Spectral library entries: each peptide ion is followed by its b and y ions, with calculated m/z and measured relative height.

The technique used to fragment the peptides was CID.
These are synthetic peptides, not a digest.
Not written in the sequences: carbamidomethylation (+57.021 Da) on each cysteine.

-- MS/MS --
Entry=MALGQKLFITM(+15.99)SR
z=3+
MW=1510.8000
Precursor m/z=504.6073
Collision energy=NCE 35
     peak   Ion m/z    Height assignment
---------------------------------------
        1  889.4964         2        b8
        2  770.3865         2        y6
        3  690.8870        15    y12^2+
        4  655.3685        41    y11^2+
        5  625.8354       100    b11^2+
        6  623.3181         5        y5
        7  598.8264        18    y10^2+
        8  570.3157         1     y9^2+
        9  510.2341         4        y4
       10  445.2519         4     b8^2+
       11  409.1864         2        y3
       12  371.7177         1     b7^2+
       13  316.1689         3        b3
       14  312.1627         2     y5^2+
       15  262.1510         2        y2
       16  203.0849         6        b2
       17  175.1190         3        y1

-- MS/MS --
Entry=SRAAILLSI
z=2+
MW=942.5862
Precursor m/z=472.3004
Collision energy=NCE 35
     peak   Ion m/z    Height assignment
---------------------------------------
        1  812.4988        28        b8
        2  725.4669       100        b7
        3  700.4603         3        y7
        4  612.3828        31        b6
        5  558.3861         2        y5
        6  499.2987        23        b5
        7  445.3021        20        y4
        8  428.7844         2     y8^2+
        9  406.7531        69     b8^2+
       10  386.2146         3        b4
       11  363.2371        12     b7^2+
       12  332.2180        17        y3
       13  306.6950         2     b6^2+
       14  244.1404         1        b2
       15  219.1339        59        y2

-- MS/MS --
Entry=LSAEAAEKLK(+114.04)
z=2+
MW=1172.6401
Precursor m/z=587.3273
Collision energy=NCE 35
     peak   Ion m/z    Height assignment
---------------------------------------
        1 1060.5634         3        y9
        2  973.5313        14        y8
        3  913.4989        66        b9
        4  902.4942        20        y7
        5  800.4149        15        b8
        6  773.4516        80        y6
        7  702.4145       100        y5
        8  672.3199        15        b7
        9  631.3774        66        y4
       10  543.2773        17        b6
       11  530.7853        23     y9^2+
       12  502.3347        43        y3
       13  487.2693        30     y8^2+
       14  472.2402        20        b5
       15  457.2531         1     b9^2+
       16  451.7507         2     y7^2+
       17  401.2031        15        b4
       18  387.2294         3     y6^2+
       19  374.2398        29        y2
       20  272.1605        10        b3
       21  261.1557        50        y1
       22  201.1234        15        b2

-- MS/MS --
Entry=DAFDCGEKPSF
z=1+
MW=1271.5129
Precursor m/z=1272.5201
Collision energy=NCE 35
     peak   Ion m/z    Height assignment
---------------------------------------
        1 1157.4932        87       y10
        2 1107.4412        19       b10
        3 1086.4561        14        y9
        4 1020.4091        15        b9
        5  939.3876        15        y8
        6  923.3564        20        b8
        7  824.3607        79        y7
        8  795.2614       100        b7
        9  666.2188        12        b6
       10  664.3301         9        y6
       11  609.1973        31        b5
       12  607.3086         4        y5
       13  478.2660        20        y4
       14  449.1667         6        b4

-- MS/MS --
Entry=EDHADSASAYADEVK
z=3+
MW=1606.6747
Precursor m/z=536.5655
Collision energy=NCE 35
     peak   Ion m/z    Height assignment
---------------------------------------
        1  884.3381        25        b9
        2  882.4203        12        y8
        3  813.3010        12        b8
        4  795.3883        30        y7
        5  739.8234         3    y14^2+
        6  731.2919        39    b14^2+
        7  726.2689        28        b7
        8  724.3512       100        y6
        9  682.3099        11    y13^2+
       10  655.2318         5        b6
       11  617.2364         8    b12^2+
       12  613.7804         1    y12^2+
       13  578.2618         4    y11^2+
       14  568.1998         5        b5
       15  561.2878        83        y5
       16  559.7229        32    b11^2+
       17  520.7484         6    y10^2+
       18  490.2508        35        y4
       19  477.2324         9     y9^2+
       20  453.1729         3        b4
       21  442.6727        62     b9^2+
       22  441.7138        35     y8^2+
       23  407.1541        15     b8^2+
       24  398.1978        27     y7^2+
       25  382.1357         3        b3
       26  375.2238         4        y3
       27  363.6381         9     b7^2+
       28  362.6792        44     y6^2+
       29  328.1195         2     b6^2+
       30  284.6035         1     b5^2+
       31  281.1476         2     y5^2+
       32  246.1812         5        y2
       33  245.0768         2        b2
       34  227.0901         2     b4^2+

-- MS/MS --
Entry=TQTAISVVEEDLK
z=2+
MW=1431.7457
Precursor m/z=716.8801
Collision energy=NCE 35
     peak   Ion m/z    Height assignment
---------------------------------------
        1 1286.6475         5       b12
        2 1203.6467        73       y11
        3 1173.5634         6       b11
        4 1102.5990        27       y10
        5 1058.5364         3       b10
        6 1031.5619        41        y9
        7  929.4938         3        b9
        8  918.4778       100        y8
        9  831.4458        21        y7
       10  800.4512         6        b8
       11  732.3774        40        y6
       12  701.3828         9        b7
       13  666.3563         5    y12^2+
       14  633.3090        23        y5
       15  602.3144         8        b6
       16  551.8032         4    y10^2+
       17  516.2846         4     y9^2+
       18  515.2824        20        b5
       19  504.2664        10        y4
       20  402.1983         9        b4
       21  375.2238         5        y3
       22  331.1612         6        b3
       23  260.1969         4        y2
       24  230.1135        14        b2

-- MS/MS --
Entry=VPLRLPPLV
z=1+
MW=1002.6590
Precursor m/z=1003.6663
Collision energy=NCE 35
     peak   Ion m/z    Height assignment
---------------------------------------
        1  904.5978       100        y8
        2  886.5873        29        b8
        3  807.5451         8        y7
        4  694.4610        15        y6
        5  676.4504         2        b6
        6  579.3977        39        b5
        7  538.3599         4        y5
        8  466.3136        61        b4
        9  425.2758        49        y4
       10  328.2231         4        y3
       11  310.2125         1        b3

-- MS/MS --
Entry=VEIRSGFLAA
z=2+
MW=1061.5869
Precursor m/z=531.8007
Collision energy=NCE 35
     peak   Ion m/z    Height assignment
---------------------------------------
        1  902.5094        29        b8
        2  834.4832        10        y8
        3  789.4254        10        b7
        4  721.3992         2        y7
        5  642.3569         2        b6
        6  565.2980         3        y6
        7  498.3035         6        b4
        8  487.2769       100     b9^2+
        9  482.2665         1     y9^2+
       10  478.2660         6        y5
       11  451.7584        11     b8^2+
       12  421.2445         1        y4
       13  274.1761         3        y3
       14  229.1183         8        b2
       15  161.0921         4        y2